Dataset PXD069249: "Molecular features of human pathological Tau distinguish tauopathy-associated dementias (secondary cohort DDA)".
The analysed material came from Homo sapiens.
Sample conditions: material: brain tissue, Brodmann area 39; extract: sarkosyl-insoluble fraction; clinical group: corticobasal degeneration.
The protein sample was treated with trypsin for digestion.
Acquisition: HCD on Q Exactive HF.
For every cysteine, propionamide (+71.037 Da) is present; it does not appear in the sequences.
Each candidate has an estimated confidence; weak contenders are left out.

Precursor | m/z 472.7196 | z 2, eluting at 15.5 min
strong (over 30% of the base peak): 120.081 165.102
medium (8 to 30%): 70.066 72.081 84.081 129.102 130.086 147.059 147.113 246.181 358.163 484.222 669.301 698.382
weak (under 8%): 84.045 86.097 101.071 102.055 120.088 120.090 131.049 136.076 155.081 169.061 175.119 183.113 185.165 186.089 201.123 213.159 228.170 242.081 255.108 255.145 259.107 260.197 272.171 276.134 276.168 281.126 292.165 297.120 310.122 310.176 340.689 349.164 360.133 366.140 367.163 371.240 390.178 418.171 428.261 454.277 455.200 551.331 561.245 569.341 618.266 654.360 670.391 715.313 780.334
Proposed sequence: FQGQCYK
Reliability: 0.95
Calculated monoisotopic mass: 943.4222 Da
Error: +2.6 ppm
Matched intensity: 55%
Bond coverage: 4 of 6
Protein match: Versican core protein (VCAN, P13611)
Location: 3176-3182
Measured neutral mass: 943.425 Da
Order not fixed by the main ion series: F1-Q2, G3-Q4
Peaks accounted for: 84.045 (imm(Q-NH3)), 84.081 (imm(K-NH3)), 101.071 (imm(Q)), 120.081 (imm(F)), 129.102 (y1-H2O), 130.086 (y1-NH3), 136.076 (imm(Y)), 147.113 (y1), 186.089 (int(QG)), 259.107 (b2-NH3), 276.134 (b2), 292.165 (y2-H2O), 310.176 (y2), 360.133 (int(GQC)), 484.222 (y3), 669.301 (y5), 780.334 (y6-NH3)